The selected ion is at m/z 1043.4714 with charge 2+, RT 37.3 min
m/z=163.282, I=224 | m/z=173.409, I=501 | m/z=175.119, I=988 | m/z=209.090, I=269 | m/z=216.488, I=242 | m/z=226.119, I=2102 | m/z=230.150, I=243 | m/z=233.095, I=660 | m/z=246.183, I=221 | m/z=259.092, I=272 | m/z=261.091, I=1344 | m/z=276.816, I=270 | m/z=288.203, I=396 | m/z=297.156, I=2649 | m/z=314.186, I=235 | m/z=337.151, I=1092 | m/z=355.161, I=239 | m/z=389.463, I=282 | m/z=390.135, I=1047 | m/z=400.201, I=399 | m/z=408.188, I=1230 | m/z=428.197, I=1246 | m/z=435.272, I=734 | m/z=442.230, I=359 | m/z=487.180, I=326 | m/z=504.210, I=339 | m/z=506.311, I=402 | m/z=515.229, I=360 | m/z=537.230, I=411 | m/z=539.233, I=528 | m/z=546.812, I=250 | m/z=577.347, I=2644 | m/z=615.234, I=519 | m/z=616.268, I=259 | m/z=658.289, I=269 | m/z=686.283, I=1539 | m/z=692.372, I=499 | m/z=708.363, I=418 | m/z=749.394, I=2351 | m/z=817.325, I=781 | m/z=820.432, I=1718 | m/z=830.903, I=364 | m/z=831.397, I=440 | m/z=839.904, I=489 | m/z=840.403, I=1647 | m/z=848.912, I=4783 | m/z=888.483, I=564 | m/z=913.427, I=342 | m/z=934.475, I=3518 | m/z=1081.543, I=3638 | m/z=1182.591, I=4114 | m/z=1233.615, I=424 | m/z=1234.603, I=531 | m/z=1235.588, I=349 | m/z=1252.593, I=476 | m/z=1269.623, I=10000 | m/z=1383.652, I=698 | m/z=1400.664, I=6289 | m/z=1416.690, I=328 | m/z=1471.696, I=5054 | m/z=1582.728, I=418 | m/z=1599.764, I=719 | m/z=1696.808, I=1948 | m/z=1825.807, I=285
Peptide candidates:
- MEEPQAMSTFNAGDAAFLR (0.99)
Mods: none
Theoretical neutral mass: 2084.9296 Da
Error: -0.6 ppm
Share of listed intensity explained: 87%
Bonds covered: 17 of 18
From protein: Putative ABC transporter-binding protein (FEAC_27220, A0A0D8FQH5)
Location: 269-287
Specificity: one end was not made by the enzyme
Order not fixed by the main ion series: M1-E2
Assigned peaks: y1 = 175.119; internal PQ = 226.119; a2 = 233.095; internal EE = 259.092; b2 = 261.091; y2 = 288.203; internal PQA = 297.156; internal EPQ-H2O = 337.151; internal EPQ = 355.161; b3 = 390.135; internal PQAM = 428.197; y3 = 435.272; b4 = 487.180; y4 = 506.311; internal PQAMS = 515.229; y5 = 577.347; a6 = 658.289; b6 = 686.283; y6 = 692.372; y7 = 749.394; b7 = 817.325; y8 = 820.432; y16-H2O^2 = 839.904; y16-NH3^2 = 840.403; y16^2 = 848.912; y17^2 = 913.427; y9 = 934.475; y10 = 1081.543; y11 = 1182.591; y12-NH3 = 1252.593; y12 = 1269.623; y13-NH3 = 1383.652; y13 = 1400.664; y14 = 1471.696; y15-NH3 = 1582.728; y15 = 1599.764; y16 = 1696.808

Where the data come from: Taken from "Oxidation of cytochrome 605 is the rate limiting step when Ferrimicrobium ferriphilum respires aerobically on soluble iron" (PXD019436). The origin of the sample is Ferrimicrobium acidiphilum DSM 19497. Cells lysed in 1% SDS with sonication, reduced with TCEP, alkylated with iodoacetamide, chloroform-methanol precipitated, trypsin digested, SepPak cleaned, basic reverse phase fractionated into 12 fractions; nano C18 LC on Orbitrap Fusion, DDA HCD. enzyme=trypsin. Fragmentation was carried out by HCD, with Orbitrap Fusion as the instrument.